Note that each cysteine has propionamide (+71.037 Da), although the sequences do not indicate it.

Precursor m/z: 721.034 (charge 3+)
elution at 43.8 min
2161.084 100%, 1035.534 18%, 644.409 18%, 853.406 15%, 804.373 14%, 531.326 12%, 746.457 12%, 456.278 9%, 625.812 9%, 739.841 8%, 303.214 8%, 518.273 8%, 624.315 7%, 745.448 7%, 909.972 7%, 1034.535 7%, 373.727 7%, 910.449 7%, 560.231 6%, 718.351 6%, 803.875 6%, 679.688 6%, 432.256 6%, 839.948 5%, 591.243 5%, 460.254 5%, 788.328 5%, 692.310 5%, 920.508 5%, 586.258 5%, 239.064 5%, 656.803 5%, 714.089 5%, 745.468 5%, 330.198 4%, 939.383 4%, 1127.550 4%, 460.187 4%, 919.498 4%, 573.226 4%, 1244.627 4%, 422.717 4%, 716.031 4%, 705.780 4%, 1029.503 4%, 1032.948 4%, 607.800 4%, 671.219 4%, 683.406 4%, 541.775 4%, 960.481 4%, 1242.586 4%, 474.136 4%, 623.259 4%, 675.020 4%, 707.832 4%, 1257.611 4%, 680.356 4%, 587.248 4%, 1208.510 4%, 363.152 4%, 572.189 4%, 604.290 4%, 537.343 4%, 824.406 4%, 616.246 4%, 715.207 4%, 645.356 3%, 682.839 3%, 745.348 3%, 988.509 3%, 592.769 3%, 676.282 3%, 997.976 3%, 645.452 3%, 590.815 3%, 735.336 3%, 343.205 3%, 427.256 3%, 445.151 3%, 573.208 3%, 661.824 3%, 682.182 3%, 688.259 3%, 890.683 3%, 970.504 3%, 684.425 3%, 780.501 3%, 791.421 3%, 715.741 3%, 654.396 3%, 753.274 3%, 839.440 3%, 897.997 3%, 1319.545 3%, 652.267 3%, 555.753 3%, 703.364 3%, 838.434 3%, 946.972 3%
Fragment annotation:
mz,ion
303.214,y2+
432.256,y3+
531.326,y4+
644.409,y5+
745.448,y6+
919.498,y7+
460.254,y7++
1034.535,y8+
739.841,y12++
803.875,y13++
853.406,y14++
456.278,b4+
683.406,b6+
1127.550,b10+
1242.586,b11+
537.343,b5-H2O+
2161.084,parent+
427.256,internal-DVIV
920.508,y7+ isotope
Call: KDVIVQDDDVDCTLVEKR
How sure: 99%
Molecular formula: C90H153N25O34S; Protein: Protein kinase C gamma type (PRKCG, P05129); Position in protein: 384-401; Order not fixed by the main ion series: K1-I4, D7-V10, K17-R18

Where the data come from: Taxonomy: Homo sapiens. The sample was digested using trypsin. The measurements were made on timsTOF Pro.